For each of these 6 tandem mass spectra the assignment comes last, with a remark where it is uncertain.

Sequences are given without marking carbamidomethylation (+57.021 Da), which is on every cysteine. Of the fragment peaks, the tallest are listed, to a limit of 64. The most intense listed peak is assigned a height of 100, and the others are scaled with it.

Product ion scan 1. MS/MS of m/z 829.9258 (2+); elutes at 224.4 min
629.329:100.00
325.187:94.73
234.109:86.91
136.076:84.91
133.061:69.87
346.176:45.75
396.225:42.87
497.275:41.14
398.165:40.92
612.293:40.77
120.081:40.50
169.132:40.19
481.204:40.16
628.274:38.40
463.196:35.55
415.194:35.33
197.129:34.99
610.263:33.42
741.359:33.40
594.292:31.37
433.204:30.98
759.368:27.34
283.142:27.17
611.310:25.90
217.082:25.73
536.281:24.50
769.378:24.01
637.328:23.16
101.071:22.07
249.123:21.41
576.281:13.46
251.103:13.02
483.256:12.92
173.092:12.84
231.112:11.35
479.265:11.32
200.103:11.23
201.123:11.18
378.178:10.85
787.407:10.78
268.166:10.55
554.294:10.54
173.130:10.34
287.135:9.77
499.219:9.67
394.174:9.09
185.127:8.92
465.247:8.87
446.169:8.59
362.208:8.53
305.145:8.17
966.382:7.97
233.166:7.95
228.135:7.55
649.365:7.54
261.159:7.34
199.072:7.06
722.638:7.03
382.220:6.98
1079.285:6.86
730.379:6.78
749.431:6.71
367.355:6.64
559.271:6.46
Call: ISYFTFIGTPVQATN (very strong, 99%)
Elemental formula: C78H115N17O23 | Monoisotopic mass: 1657.8352 Da
Fragment ions:
ion	m/z
y1	133.061
y2	234.109
y3	305.145
y4	433.204
y6	629.329
y7	730.379
y8	787.407
b2	201.123
b5	612.293
b6	759.368
y2-NH3	217.082
y3-H2O	287.135
y4-H2O	415.194
y6-H2O	611.310
y8-H2O	769.378
b3-H2O	346.176
b5-H2O	594.292
b6-H2O	741.359
a2	173.130
internal PV-CO	169.132
internal AT	173.092
internal PV	197.129
internal QA	200.103
internal VQ	228.135
internal FT-H2O	231.112
internal FI-CO	233.166
internal FT	249.123
internal SY	251.103
internal FI	261.159
internal PVQ	325.187
internal TFI	362.208
internal PVQA	396.225
internal PVQAT	497.275
internal SYFT	499.219
imm. Q	101.071
imm. F	120.081
imm. Y	136.076

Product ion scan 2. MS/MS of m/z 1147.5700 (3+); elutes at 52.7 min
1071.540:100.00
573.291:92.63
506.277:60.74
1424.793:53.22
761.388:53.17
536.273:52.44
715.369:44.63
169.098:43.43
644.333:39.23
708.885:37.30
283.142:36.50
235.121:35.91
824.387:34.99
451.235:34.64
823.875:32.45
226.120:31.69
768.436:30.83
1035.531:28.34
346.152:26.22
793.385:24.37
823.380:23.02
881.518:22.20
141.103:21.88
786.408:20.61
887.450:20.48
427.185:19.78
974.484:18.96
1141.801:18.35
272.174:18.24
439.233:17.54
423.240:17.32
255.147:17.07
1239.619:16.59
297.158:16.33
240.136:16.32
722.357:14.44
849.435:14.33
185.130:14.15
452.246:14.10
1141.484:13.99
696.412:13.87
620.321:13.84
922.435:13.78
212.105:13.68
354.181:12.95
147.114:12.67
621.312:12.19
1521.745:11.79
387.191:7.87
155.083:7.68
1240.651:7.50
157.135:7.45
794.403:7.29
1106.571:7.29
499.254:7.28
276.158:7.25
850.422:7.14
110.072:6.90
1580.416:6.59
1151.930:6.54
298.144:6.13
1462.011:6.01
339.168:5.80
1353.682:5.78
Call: VN(+0.98)IGSLICNVGAGGPAPAAGAAPAGGPAPSTAAAPAEEK (very weak, 35%) or VNIGSLICN(+0.98)VGAGGPAPAAGAAPAGGPAPSTAAAPAEEK (very weak, 35%) or VNIGSLICNVGAGGPAPAAGAAPAGGPAPSTAAAPAEEK picked at isotope +1 (very weak, 15%)
Fragment ions under the best match:
ion	m/z
y1	147.114
y2	276.158
y5	573.291
y6	644.333
y7	715.369
y8	786.408
y9	887.450
y10	974.484
y11 2+	536.273
y13	1239.619
y13 2+	620.321
y15	1353.682
y17	1521.745
y17 2+	761.388
b10	1071.540
y3-H2O	387.191
internal GGP	212.105
internal GPA	226.120
internal APA	240.136
internal AGGP	283.142
internal PAAG	297.158
internal PAE	298.144
internal PAEE	427.185
internal PAAGAA	439.233
internal PAGGPA	451.235
internal PSTAAA	499.254

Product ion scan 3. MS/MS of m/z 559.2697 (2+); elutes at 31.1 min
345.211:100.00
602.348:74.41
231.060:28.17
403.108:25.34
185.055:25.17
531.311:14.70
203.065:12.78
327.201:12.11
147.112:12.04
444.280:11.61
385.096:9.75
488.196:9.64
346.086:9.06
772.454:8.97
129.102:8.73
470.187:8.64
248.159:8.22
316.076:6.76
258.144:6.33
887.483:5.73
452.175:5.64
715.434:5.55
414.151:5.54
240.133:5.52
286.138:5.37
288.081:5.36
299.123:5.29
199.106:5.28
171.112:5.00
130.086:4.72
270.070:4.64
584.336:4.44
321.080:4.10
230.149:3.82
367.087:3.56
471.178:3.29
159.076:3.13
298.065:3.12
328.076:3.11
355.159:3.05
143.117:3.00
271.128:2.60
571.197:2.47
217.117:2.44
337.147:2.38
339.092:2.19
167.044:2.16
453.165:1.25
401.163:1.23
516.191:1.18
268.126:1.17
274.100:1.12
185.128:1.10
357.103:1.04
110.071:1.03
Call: DDDGIASVPTK (very strong, 99%)
Elemental formula: C46H76N12O20 | Monoisotopic mass: 1116.5299 Da
Fragment ions:
ion	m/z
y1	147.112
y2	248.159
y3	345.211
y4	444.280
y5	531.311
y6	602.348
y7	715.434
y8	772.454
y9	887.483
b2	231.060
b3	346.086
b4	403.108
b5	516.191
y1-H2O	129.102
y1-NH3	130.086
y2-H2O	230.149
y3-H2O	327.201
y6-H2O	584.336
b3-H2O	328.076
b4-H2O	385.096
a2	203.065
a5	488.196
internal GI-CO	143.117
internal AS	159.076
internal GI	171.112
internal IA	185.128
internal PT	199.106
internal ASV-H2O	240.133
internal ASV	258.144
internal DGI	286.138
internal DDG	288.081
internal DDGI	401.163

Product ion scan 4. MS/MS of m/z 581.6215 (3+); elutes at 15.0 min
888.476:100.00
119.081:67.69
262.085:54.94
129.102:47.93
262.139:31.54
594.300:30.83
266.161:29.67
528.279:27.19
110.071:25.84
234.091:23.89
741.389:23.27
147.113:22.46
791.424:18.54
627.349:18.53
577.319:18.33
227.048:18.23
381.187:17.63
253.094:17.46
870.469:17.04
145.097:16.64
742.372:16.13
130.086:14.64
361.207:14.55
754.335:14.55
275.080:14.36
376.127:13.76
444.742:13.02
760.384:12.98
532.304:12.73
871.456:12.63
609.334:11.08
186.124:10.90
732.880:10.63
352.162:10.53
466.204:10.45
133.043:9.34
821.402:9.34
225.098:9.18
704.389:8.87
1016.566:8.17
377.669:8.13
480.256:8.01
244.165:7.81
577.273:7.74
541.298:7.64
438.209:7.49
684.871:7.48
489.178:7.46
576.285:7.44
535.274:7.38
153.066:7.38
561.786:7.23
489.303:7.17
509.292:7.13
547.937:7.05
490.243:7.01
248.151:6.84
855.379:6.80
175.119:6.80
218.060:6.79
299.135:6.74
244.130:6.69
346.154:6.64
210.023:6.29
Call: TCNVN(+0.98)HKPSNTKVDK (strong, 95%)
Elemental formula: C71H119N23O26S | Monoisotopic mass: 1741.8417 Da
Fragment ions:
ion	m/z
y1	147.113
y2	262.139
y3	361.207
y4	489.303
y6	704.389
y7	791.424
y8	888.476
y8 2+	444.742
y9	1016.566
y10 2+	577.319
y13 2+	741.389
y14 2+	821.402
y14 3+	547.937
b2	262.085
b3	376.127
b7	855.379
y1-H2O	129.102
y1-NH3	130.086
y2-H2O	244.130
y8-H2O	870.469
y8-NH3	871.456
y13-NH3 2+	732.880
a2	234.091
internal N(+0.98)H-CO	225.098
internal N(+0.98)H	253.094
internal HK	266.161
internal CN	275.080
internal PSN	299.135
internal VN(+0.98)H	352.162
internal N(+0.98)HK	381.187
internal NVN(+0.98)H	466.204
internal VN(+0.98)HK	480.256
internal CNVN(+0.98)	489.178
internal PSNTK	528.279
internal PSNTKV	627.349
imm. H	110.071
imm. C(cam)	133.043

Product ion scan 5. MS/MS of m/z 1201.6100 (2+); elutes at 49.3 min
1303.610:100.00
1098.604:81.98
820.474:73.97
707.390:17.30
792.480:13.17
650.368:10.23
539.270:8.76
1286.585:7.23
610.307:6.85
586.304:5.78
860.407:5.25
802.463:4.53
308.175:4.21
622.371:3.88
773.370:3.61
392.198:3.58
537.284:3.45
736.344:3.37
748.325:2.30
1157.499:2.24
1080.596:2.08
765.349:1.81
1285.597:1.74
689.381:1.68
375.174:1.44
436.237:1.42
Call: (+42.01)-KQRDKVSSKNSLESYAFNMK (strong, 90%)
Elemental formula: C103H168N30O34S | Monoisotopic mass: 2401.2060 Da
Fragment ions:
ion	m/z
y3	392.198
y4	539.270
y5	610.307
y6	773.370
y7	860.407
y11	1303.610
b12 2+	707.390
y3-NH3	375.174
y11-H2O	1285.597
y11-NH3	1286.585

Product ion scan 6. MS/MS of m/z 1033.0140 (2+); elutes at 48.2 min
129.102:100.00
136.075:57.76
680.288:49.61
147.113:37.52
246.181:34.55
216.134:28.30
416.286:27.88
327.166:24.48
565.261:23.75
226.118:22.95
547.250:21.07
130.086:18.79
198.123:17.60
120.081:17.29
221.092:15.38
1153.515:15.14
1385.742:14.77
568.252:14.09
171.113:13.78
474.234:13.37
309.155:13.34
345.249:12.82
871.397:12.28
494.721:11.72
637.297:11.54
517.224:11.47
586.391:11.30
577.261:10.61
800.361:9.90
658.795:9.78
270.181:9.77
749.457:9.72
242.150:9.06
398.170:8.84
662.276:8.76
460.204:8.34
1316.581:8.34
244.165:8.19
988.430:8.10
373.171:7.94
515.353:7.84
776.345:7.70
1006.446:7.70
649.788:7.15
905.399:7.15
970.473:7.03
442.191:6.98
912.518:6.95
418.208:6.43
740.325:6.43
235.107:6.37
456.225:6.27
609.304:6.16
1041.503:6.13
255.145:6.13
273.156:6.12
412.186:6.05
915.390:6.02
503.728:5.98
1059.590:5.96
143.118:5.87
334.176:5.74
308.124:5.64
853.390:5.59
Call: YGSKEDPQTFYYAVAVVK (very strong, 99%)
Elemental formula: C97H141N21O29 | Monoisotopic mass: 2064.0204 Da
Fragment ions:
ion	m/z
y1	147.113
y2	246.181
y3	345.249
y4	416.286
y5	515.353
y6	586.391
y7	749.457
y8	912.518
y9	1059.590
y12	1385.742
b2	221.092
b3	308.124
b5	565.261
b6	680.288
b8	905.399
b9	1006.446
b9 2+	503.728
b10	1153.515
b10 2+	577.261
b11	1316.581
b11 2+	658.795
b12 2+	740.325
y1-H2O	129.102
y1-NH3	130.086
b4-H2O	418.208
b5-H2O	547.250
b6-H2O	662.276
b9-H2O	988.430
b9-H2O 2+	494.721
b10-H2O 2+	568.252
b11-H2O 2+	649.788
internal AV-CO	143.118
internal AV	171.113
internal PQ-CO	198.123
internal SK	216.134
internal PQ	226.118
internal YA	235.107
internal AVA	242.150
internal GSK-H2O	255.145
internal VAV	270.181
internal GSK	273.156
internal PQT-H2O	309.155
internal PQT	327.166
internal YAV	334.176
internal KED	373.171
internal YYA	398.170
internal TFY	412.186
internal DPQT	442.191
internal SKED	460.204
internal PQTF	474.234
internal PQTFY	637.297
internal PQTFYY	800.361
imm. F	120.081
imm. Y	136.075

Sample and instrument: Source species: Homo sapiens. Ion dissociation was performed by HCD.